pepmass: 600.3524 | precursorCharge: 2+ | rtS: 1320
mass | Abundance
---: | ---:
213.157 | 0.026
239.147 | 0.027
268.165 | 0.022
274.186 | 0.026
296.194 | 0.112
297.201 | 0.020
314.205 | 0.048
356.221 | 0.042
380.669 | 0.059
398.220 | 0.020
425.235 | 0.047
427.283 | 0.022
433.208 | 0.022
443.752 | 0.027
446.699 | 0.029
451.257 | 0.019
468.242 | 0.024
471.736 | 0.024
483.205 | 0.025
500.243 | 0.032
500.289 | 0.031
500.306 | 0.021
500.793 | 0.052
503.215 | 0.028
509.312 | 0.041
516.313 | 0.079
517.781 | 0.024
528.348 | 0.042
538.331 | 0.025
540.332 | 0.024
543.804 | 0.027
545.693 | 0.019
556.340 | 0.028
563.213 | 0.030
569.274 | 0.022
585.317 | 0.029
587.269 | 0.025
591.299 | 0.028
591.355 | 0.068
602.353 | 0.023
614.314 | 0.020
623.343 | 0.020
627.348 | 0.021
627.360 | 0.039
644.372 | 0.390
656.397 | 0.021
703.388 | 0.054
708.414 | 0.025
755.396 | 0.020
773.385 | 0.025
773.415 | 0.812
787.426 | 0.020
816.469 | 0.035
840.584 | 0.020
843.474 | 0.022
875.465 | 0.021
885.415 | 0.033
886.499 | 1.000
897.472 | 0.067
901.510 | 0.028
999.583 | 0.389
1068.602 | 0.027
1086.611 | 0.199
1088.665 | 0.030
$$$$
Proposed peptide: ISILEQELVR
Reliability: almost certain, 99%
Also possible: nothing close
Modified residues: none | Formula: C53H94N14O17 | Precursor error: -1.6 ppm | Neutral mass: 1198.690 Da | Stretches of unproven order: E7-L8, V9-R10
Peaks accounted for:
- y2 +VR, 274.186
- y4 +EL, 516.313
- y5 +Q, 644.372
- y6 +E, 773.415
- y7 +L, 886.499
- y7^2, 443.752
- y8 +I, 999.583
- y8^2, 500.289
- y9 +S, 1086.611
- y9^2, 543.804
- b3 +ISI, 314.205
- b5 +LE, 556.340
- y5-NH3, 627.348
- y6-H2O, 755.396
- y9-H2O, 1068.602
- b3-H2O, 296.194
- p-H2O^2, 591.355
- int. LV, 213.157

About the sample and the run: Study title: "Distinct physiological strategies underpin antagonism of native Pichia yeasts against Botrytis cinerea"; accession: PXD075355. Species in the dataset: Pichia kudriavzevii and Pichia kluyveri. The proteins had been digested by trypsin. The instrument used was timsTOF Pro.